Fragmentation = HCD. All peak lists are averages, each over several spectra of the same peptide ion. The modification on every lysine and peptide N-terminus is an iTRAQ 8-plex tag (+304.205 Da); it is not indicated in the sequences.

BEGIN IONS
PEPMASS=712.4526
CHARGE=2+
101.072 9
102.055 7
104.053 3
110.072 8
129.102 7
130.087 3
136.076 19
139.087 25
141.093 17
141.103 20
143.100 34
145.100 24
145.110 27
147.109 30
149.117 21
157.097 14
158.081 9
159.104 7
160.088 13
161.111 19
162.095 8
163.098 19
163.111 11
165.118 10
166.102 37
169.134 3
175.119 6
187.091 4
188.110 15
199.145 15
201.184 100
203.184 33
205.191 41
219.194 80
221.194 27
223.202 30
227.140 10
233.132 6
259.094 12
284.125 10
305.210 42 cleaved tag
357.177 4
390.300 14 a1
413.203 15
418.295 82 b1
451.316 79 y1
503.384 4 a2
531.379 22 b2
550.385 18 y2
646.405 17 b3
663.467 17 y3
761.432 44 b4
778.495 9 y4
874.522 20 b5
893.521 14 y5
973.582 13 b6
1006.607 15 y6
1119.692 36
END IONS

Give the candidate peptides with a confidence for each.
LIDDIVK (confident)

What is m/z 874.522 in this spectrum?
What appears at m/z 874.522 is b5, namely the first 5 residues (LIDDI), charge 1+.